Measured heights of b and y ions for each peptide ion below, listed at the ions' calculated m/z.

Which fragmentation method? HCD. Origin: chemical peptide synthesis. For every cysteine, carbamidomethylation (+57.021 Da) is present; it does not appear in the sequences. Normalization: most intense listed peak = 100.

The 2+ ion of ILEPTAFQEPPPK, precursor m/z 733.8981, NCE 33
147.113, 6 y1
227.175, 43 b2
244.166, 12 y2
341.218, 25 y3
348.190, 1 y6(2+)
356.218, 6 b3
421.724, 1 y7(2+)
438.271, 100 y4
556.293, 18 y10(2+)
567.314, 5 y5
677.356, 1 y12(2+)
695.372, 9 y6
842.441, 18 y7
913.478, 17 y8
1014.525, 14 y9
1111.578, 43 y10
1223.631, 3 b11
1240.621, 12 y11
1353.705, 2 y12

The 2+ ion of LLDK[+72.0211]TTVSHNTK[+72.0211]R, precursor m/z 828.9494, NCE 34
175.119, 100 y1
227.175, 21 b2
342.202, 12 b3
542.318, 17 b4
558.294, 18 y9(2+)
590.326, 27 y4
658.352, 29 y10(2+)
715.865, 35 y11(2+)
727.385, 34 y5
772.407, 14 y12(2+)
814.417, 89 y6
913.485, 45 y7
930.514, 15 b8
1014.533, 72 y8
1115.580, 76 y9
1315.696, 14 y10
1430.723, 24 y11

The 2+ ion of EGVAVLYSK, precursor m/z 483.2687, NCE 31
147.113, 53 y1
187.071, 36 b2
234.145, 75 y2
286.140, 21 b3
305.184, 2 y5(2+)
340.703, 7 y6(2+)
357.177, 9 b4
390.237, 1 y7(2+)
397.208, 41 y3
510.292, 100 y4
609.361, 66 y5
680.398, 71 y6
779.466, 9 y7
836.488, 2 y8